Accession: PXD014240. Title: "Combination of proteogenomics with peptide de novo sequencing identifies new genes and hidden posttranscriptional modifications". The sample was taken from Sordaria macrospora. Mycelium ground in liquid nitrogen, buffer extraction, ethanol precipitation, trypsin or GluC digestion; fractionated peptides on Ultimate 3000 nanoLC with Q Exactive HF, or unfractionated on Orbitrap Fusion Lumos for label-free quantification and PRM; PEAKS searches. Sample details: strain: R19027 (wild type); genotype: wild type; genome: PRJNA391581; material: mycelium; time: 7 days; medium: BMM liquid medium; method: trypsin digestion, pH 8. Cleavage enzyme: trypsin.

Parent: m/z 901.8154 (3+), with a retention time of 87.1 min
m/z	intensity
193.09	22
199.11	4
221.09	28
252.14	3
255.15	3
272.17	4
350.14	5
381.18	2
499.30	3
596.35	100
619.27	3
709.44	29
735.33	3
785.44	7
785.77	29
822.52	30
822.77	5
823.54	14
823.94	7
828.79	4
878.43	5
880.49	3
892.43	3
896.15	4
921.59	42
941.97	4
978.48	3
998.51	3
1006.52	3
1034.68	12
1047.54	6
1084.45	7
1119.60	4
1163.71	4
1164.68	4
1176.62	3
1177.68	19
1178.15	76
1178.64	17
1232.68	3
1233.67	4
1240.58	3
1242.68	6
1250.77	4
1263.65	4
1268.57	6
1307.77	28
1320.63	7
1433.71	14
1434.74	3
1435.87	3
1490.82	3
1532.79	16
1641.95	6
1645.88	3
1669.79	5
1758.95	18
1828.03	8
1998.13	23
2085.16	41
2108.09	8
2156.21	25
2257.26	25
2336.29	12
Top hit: GYEPTASGLADALKGSEIVLIPAGVPR plus a sodium ion in place of a proton (+21.982 Da), site not determined
Certainty: high
Protein: Malate dehydrogenase (SMACR_08400, A0A8S8ZBS2)
Matched peaks: 272.17 = y(2) | 499.30 = y(5) | 596.35 = y(6) | 709.44 = y(7) | 822.52 = y(8) | 921.59 = y(9) | 1034.68 = y(10) | 1163.71 = y(11) | 1307.77 = y(13) | 1435.87 = y(14) | 1828.03 = y(18) | 1998.13 = y(20) | 2085.16 = y(21) | 2156.21 = y(22) | 2257.26 = y(23) | 785.44 = y(24)^3 | 221.09 = b(2) | 350.14 = b(3) | 619.27 = b(6) | 1084.45 = b(11) | 1268.57 = b(13) | 2108.09 = b(21) | 255.15 = y(2)-NH3 | 2336.29 = y(24)-H2O | 1233.67 = y(25)-NH3^2 | 1240.58 = a(13) | 896.15 = p-NH3^3 | 199.11 = int PT